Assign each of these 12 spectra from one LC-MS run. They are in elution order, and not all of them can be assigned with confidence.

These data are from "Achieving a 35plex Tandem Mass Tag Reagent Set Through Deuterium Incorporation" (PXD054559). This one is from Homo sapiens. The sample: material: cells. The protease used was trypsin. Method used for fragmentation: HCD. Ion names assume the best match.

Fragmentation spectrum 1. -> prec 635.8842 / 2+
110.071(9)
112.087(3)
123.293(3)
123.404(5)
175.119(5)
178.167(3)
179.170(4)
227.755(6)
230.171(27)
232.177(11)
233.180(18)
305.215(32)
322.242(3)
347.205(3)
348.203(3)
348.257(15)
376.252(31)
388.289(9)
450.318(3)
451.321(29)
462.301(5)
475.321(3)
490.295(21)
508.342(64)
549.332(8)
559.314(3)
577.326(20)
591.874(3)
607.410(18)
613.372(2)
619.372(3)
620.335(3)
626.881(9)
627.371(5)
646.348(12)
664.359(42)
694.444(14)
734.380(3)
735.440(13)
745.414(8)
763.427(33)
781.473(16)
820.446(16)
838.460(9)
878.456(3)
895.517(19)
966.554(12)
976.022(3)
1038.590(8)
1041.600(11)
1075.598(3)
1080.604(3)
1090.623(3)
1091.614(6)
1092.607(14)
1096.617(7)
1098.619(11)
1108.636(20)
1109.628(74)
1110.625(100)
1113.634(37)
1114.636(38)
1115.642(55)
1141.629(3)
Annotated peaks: 305.215 -> tag ion; 348.257 -> a1; 376.252 -> b1; 451.321 -> y1; 462.301 -> a2; 490.295 -> b2; 508.342 -> y2; 549.332 -> a3; 559.314 -> b3-18; 577.326 -> b3; 607.410 -> y3; 626.881 -> precursor-18^2+; 627.371 -> precursor-17^2+; 646.348 -> b4-18; 664.359 -> b4; 694.444 -> y4; 745.414 -> b5-18; 763.427 -> b5; 781.473 -> y5; 820.446 -> b6; 895.517 -> y6
Proposed peptide: [TMTpro]-ANSSVGK[TMTpro], confident
Theoretical neutral mass: 1269.7538 Da | Intensity explained: 43% | Source protein: Pre-mRNA 3'-end-processing factor FIP1 (FIP1L1, Q6UN15)

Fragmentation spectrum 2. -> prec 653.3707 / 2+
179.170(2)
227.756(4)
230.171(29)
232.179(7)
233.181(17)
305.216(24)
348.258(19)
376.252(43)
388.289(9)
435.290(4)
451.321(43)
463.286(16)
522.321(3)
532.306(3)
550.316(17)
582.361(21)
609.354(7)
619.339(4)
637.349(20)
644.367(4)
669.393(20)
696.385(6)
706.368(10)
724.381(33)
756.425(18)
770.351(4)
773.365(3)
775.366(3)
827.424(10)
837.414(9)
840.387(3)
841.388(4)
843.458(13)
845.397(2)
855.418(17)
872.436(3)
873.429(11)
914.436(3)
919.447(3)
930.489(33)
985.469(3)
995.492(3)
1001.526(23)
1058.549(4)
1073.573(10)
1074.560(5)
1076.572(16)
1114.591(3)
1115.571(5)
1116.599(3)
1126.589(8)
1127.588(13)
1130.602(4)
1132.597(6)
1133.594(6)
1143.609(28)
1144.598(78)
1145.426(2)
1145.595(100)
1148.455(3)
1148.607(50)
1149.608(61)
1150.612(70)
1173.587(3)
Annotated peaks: 305.216 -> tag ion; 348.258 -> a1; 376.252 -> b1; 435.290 -> a2; 451.321 -> y1; 463.286 -> b2; 522.321 -> a3; 532.306 -> b3-18; 550.316 -> b3; 582.361 -> y2; 609.354 -> a4; 619.339 -> b4-18; 637.349 -> b4; 644.367 -> precursor-18^2+; 669.393 -> y3; 696.385 -> a5; 706.368 -> b5-18; 724.381 -> b5; 756.425 -> y4; 827.424 -> a6; 837.414 -> b6-18; 843.458 -> y5; 855.418 -> b6; 930.489 -> y6
Proposed peptide: [TMTpro]-ASSSSMK[TMTpro], confident
Theoretical neutral mass: 1304.7255 Da | Intensity explained: 39% | Source protein: Sorting nexin-9 (SNX9, Q9Y5X1)

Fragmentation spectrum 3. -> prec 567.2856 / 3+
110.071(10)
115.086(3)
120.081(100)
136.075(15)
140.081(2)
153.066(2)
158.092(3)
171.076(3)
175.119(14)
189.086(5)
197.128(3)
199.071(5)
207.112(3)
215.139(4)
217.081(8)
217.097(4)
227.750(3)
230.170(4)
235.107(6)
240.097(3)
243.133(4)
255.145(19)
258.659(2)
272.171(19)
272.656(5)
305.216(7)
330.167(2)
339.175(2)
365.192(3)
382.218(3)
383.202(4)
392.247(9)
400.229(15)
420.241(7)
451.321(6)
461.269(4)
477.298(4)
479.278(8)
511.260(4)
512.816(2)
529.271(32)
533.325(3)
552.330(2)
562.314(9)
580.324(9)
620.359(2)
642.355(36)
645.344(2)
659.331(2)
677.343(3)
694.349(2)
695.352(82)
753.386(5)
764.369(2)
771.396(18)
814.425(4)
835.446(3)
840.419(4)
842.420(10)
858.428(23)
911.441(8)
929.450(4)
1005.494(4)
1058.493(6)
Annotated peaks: 120.081 -> Imm-F; 158.092 -> y1-17; 171.076 -> internal ST-18; 175.119 -> y1; 189.086 -> internal ST; 199.071 -> internal TD-18; 207.112 -> internal FS-28; 215.139 -> internal EL-28; 217.081 -> internal TD; 217.097 -> internal FS-18; 235.107 -> internal FS; 243.133 -> internal EL; 255.145 -> y2-17; 272.171 -> y2; 305.216 -> tag ion; 330.167 -> internal SEL; 382.218 -> y3-18; 383.202 -> y3-17; 392.247 -> b1; 400.229 -> y3; 461.269 -> b2-18; 479.278 -> b2; 511.260 -> y4-18; 529.271 -> y4; 552.330 -> a3; 562.314 -> b3-18; 580.324 -> b3; 642.355 -> y5; 677.343 -> b4-18; 695.352 -> b4; 753.386 -> y6-18; 771.396 -> y6; 814.425 -> a5; 840.419 -> y7-18; 842.420 -> b5; 858.428 -> y7; 911.441 -> b6-18; 929.450 -> b6; 1005.494 -> y8; 1058.493 -> b7
Proposed peptide: [TMTpro]-SSTDFSELEQPR, confident
Theoretical neutral mass: 1698.8385 Da | Intensity explained: 85% | Source protein: Leucine zipper protein 1 (LUZP1, Q86V48)

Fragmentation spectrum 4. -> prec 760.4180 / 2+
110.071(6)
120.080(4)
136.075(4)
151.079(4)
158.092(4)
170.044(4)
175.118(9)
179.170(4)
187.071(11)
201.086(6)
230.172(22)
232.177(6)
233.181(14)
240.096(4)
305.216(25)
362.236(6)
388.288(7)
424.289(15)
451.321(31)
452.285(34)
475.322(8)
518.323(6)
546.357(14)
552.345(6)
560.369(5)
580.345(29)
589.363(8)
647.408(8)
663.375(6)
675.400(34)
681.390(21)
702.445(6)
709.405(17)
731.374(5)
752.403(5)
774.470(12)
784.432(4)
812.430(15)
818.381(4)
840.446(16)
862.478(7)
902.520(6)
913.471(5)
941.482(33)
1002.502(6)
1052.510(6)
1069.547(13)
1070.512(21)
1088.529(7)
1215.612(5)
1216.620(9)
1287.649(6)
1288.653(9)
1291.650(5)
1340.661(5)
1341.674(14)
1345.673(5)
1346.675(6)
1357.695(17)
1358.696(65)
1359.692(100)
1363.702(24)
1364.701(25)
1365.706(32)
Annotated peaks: 158.092 -> y1-17; 175.118 -> y1; 305.216 -> tag ion; 362.236 -> b1; 518.323 -> b3; 589.363 -> b4; 702.445 -> b5; 818.381 -> y7; 862.478 -> b6; 1002.502 -> y9
Proposed peptide: [TMTpro]-GGVALC[Carbamidomethyl]LNAQGR, probable
Theoretical neutral mass: 1518.8261 Da | Intensity explained: 9% | Source protein: Epithelial splicing regulatory protein 2 (ESRP2, Q9H6T0)

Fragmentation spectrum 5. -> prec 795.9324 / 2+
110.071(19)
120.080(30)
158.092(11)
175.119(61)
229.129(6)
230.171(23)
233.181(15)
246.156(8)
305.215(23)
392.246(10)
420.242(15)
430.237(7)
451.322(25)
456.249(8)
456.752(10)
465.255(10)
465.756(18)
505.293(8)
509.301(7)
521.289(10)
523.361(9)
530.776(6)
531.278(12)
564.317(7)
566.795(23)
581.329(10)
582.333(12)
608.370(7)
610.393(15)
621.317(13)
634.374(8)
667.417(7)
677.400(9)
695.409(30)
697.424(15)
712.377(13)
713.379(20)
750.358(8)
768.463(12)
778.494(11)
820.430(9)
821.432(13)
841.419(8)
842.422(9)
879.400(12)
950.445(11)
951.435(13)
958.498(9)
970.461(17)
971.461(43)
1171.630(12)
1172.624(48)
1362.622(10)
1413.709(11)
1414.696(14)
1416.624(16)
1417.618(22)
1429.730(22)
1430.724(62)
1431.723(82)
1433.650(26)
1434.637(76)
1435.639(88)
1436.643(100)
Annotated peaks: 110.071 -> Imm-H; 158.092 -> y1-17; 175.119 -> y1; 305.215 -> tag ion; 392.246 -> a1; 420.242 -> b1; 456.249 -> b6-18^2+; 465.255 -> b6^2+; 521.289 -> b2; 530.776 -> b7^2+; 634.374 -> b3; 820.430 -> y8; 1171.630 -> y11
Proposed peptide: [TMTpro]-DTLHSAMAVVSR, probable
Theoretical neutral mass: 1589.8520 Da | Intensity explained: 16% | Source protein: E3 ubiquitin-protein ligase HECTD1 (HECTD1, Q9ULT8)

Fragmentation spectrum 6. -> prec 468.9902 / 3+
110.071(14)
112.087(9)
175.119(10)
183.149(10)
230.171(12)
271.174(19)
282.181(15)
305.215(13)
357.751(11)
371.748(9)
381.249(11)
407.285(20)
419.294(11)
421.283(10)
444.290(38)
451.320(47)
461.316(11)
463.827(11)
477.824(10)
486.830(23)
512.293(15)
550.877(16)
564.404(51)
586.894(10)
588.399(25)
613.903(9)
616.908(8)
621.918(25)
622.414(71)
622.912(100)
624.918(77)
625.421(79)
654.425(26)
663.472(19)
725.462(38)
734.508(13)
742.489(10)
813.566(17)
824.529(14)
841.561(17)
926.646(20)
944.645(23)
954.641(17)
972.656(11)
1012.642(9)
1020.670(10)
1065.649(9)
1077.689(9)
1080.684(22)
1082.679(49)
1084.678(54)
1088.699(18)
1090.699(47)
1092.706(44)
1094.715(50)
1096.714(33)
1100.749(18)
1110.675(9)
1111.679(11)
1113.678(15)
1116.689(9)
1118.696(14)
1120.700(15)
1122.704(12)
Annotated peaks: 112.087 -> Imm-R-17; 271.174 -> b2-17^2+; 282.181 -> internal PLA; 305.215 -> tag ion; 371.748 -> b4^2+; 381.249 -> internal PLAV; 421.283 -> b5^2+; 451.320 -> y1; 461.316 -> b1; 477.824 -> b6^2+; 564.404 -> y2; 654.425 -> b3-17; 663.472 -> y3; 725.462 -> b4-17; 734.508 -> y4; 742.489 -> b4; 813.566 -> a5; 824.529 -> b5-17; 841.561 -> b5; 926.646 -> a6; 944.645 -> y6; 954.641 -> b6
Proposed peptide: [TMTpro]-RPLAVLK[TMTpro], possible / [TMTpro]-RPIAVIK[TMTpro], possible

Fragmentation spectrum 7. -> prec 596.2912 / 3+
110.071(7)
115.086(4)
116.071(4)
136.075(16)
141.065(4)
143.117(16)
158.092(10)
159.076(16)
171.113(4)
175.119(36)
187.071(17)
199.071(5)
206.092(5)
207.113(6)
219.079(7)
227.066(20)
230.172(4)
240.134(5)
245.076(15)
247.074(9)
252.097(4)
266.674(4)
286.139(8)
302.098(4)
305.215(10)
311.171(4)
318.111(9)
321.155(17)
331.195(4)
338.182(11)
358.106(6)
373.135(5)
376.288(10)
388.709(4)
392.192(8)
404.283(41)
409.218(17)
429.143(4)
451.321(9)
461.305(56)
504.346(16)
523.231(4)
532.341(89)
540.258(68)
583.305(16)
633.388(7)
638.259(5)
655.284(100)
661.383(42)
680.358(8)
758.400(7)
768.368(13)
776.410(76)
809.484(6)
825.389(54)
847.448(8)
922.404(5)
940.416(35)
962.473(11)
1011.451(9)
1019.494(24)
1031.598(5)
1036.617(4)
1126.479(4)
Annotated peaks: 136.075 -> Imm-Y; 143.117 -> internal GI-28; 158.092 -> y1-17; 159.076 -> internal DA-28; 171.113 -> internal GI; 175.119 -> y1; 187.071 -> internal DA; 219.079 -> internal DM-28; 227.066 -> internal ED-18; 245.076 -> internal ED; 247.074 -> internal DM; 286.139 -> internal DGI; 302.098 -> internal DAD; 305.215 -> tag ion; 318.111 -> internal DMA; 321.155 -> y2-17; 338.182 -> y2; 373.135 -> internal GAED; 376.288 -> a1; 392.192 -> y3-17; 404.283 -> b1; 409.218 -> y3; 461.305 -> b2; 504.346 -> a3; 523.231 -> y4-17; 532.341 -> b3; 540.258 -> y4; 633.388 -> a4; 638.259 -> y5-17; 655.284 -> y5; 661.383 -> b4; 758.400 -> b5-18; 768.368 -> y6; 776.410 -> b5; 825.389 -> y7; 847.448 -> b6; 922.404 -> y8-18; 940.416 -> y8; 962.473 -> b7; 1011.451 -> y9; 1019.494 -> b8; 1126.479 -> y10
Proposed peptide: [TMTpro]-VGAEDADGIDMAYR, confident
Theoretical neutral mass: 1785.8528 Da | Intensity explained: 88% | Source protein: Alanine--tRNA ligase, cytoplasmic (AARS1, P49588)

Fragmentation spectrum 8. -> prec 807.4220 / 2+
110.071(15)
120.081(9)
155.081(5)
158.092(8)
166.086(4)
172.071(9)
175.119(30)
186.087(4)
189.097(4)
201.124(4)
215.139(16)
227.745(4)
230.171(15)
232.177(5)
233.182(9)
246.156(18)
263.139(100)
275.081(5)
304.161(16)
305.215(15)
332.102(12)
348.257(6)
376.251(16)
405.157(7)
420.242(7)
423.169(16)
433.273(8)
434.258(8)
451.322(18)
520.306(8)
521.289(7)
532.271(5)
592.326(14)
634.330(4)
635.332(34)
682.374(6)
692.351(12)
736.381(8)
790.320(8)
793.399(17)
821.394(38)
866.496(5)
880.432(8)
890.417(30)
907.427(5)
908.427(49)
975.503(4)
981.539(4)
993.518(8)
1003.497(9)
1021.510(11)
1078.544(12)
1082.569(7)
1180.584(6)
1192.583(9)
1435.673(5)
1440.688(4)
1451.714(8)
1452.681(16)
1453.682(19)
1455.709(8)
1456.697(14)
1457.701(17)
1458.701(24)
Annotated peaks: 120.081 -> Imm-F; 158.092 -> y1-17; 175.119 -> y1; 304.161 -> y2; 305.215 -> tag ion; 434.258 -> b1; 532.271 -> y4; 682.374 -> b3; 866.496 -> b5; 1082.569 -> b7; 1180.584 -> y10
Proposed peptide: [TMTpro]-ETFIASEVEER, probable
Theoretical neutral mass: 1612.8269 Da | Intensity explained: 14% | Source protein: Lysine-specific demethylase 6B (KDM6B, O15054)

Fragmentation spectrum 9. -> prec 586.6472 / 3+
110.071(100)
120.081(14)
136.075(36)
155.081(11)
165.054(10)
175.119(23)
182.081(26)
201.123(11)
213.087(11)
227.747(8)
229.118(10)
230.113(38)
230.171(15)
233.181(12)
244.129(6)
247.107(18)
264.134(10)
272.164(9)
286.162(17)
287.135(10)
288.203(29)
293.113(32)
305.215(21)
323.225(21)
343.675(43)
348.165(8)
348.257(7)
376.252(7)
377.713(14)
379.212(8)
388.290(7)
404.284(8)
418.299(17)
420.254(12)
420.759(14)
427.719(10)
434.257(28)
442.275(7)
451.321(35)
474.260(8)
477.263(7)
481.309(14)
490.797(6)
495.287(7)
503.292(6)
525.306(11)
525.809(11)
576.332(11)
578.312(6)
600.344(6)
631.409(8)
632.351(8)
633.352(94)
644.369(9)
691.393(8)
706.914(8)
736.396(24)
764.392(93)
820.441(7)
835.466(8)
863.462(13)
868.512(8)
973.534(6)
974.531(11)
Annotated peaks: 110.071 -> Imm-H; 175.119 -> y1; 286.162 -> b2^2+; 288.203 -> y2; 305.215 -> tag ion; 343.675 -> b3^2+; 427.719 -> b5-18^2+; 434.257 -> b1; 644.369 -> y5; 973.534 -> y8
Proposed peptide: [TMTpro]-EHDVSLEIQDLR, confident
Theoretical neutral mass: 1756.9280 Da | Intensity explained: 26% | Source protein: Hyaluronan and proteoglycan link protein 3 (HAPLN3, Q96S86)

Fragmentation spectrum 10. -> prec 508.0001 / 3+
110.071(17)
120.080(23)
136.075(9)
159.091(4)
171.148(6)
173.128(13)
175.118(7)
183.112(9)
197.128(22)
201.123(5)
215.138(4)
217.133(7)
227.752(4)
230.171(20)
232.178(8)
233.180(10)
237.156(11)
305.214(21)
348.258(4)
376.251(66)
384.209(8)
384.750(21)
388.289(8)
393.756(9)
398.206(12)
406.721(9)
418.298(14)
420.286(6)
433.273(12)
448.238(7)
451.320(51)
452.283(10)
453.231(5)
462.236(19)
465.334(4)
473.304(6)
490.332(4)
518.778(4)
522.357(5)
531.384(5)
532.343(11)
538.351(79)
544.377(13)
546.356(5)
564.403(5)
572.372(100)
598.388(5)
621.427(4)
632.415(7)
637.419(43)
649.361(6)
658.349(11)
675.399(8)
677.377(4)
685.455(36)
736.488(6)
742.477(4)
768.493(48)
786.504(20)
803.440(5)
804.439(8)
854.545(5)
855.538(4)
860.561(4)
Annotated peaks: 173.128 -> internal TV-28; 183.112 -> internal TV-18; 197.128 -> internal PV; 201.123 -> internal TV; 215.138 -> internal LT; 305.214 -> tag ion; 348.258 -> a1; 376.251 -> b1; 451.320 -> y1; 473.304 -> b2; 538.351 -> y2; 544.377 -> a3; 572.372 -> b3; 637.419 -> y3; 685.455 -> b4; 736.488 -> y4; 768.493 -> b5-18; 786.504 -> b5
Proposed peptide: [TMTpro]-APVLTVVSK[TMTpro], confident
Theoretical neutral mass: 1520.9787 Da | Intensity explained: 59% | Source protein: Unconventional myosin-XIX (MYO19, Q96H55)

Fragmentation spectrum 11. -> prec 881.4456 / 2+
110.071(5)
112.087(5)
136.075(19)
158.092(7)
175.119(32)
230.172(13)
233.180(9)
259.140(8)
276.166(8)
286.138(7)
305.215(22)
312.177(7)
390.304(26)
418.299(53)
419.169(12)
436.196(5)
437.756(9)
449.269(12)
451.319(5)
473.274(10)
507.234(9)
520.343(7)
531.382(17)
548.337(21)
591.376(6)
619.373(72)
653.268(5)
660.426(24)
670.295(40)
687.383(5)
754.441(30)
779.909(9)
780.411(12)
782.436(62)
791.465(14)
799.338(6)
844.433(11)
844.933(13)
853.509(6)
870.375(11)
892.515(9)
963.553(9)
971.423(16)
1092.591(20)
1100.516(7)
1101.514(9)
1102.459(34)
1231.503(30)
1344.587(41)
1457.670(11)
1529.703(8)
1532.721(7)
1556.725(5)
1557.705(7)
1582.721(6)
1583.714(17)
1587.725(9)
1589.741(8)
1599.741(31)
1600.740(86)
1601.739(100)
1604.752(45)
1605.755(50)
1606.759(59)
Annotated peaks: 112.087 -> Imm-R-17; 136.075 -> Imm-Y; 158.092 -> y1-17; 175.119 -> y1; 259.140 -> y2-17; 276.166 -> y2; 305.215 -> tag ion; 390.304 -> a1; 418.299 -> b1; 419.169 -> y3-17; 436.196 -> y3; 507.234 -> y4; 531.382 -> b2; 653.268 -> y5-17; 660.426 -> b3; 670.295 -> y5; 791.465 -> b4; 799.338 -> y6; 870.375 -> y7; 892.515 -> b5; 963.553 -> b6; 971.423 -> y8; 1092.591 -> b7; 1102.459 -> y9; 1231.503 -> y10; 1344.587 -> y11
Proposed peptide: [TMTpro]-LIEMTAEYAC[Carbamidomethyl]TR, confident
Theoretical neutral mass: 1760.8762 Da | Intensity explained: 38% | Source protein: Complex I assembly factor ACAD9, mitochondrial (ACAD9, Q9H845)

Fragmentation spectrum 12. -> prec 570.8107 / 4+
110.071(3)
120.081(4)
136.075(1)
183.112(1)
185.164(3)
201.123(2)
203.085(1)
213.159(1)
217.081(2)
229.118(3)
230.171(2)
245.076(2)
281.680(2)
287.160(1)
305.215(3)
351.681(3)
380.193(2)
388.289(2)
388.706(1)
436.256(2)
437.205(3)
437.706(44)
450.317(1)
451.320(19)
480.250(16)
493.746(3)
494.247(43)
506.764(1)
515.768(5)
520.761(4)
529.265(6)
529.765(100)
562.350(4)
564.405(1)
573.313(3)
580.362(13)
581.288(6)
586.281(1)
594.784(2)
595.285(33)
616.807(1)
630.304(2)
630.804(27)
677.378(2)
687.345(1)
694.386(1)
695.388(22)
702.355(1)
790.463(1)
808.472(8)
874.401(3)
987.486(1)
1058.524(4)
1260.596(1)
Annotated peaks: 110.071 -> Imm-H; 185.164 -> internal LV-28; 201.123 -> internal DL-28; 203.085 -> internal AM; 213.159 -> internal LV; 217.081 -> internal DE-28; 229.118 -> internal DL; 245.076 -> internal DE; 281.680 -> y2-18^2+; 287.160 -> b2^2+; 305.215 -> tag ion; 351.681 -> b3^2+; 380.193 -> b4^2+; 436.256 -> b1; 437.706 -> b5^2+; 451.320 -> y1; 494.247 -> b6^2+; 520.761 -> b7-18^2+; 529.765 -> b7^2+; 562.350 -> y2-18; 573.313 -> b2; 580.362 -> y2; 586.281 -> b8-18^2+; 595.285 -> b8^2+; 630.804 -> b9^2+; 677.378 -> y3-18; 687.345 -> b10^2+; 695.388 -> y3; 702.355 -> b3; 790.463 -> y4-18; 808.472 -> y4; 874.401 -> b5; 987.486 -> b6; 1058.524 -> b7; 1260.596 -> b9
Proposed peptide: [TMTpro]-MHEGDLAMALVLDEK[TMTpro], confident
Theoretical neutral mass: 2279.2151 Da | Intensity explained: 86% | Source protein: CDK5 regulatory subunit-associated protein 2 (CDK5RAP2, Q96SN8)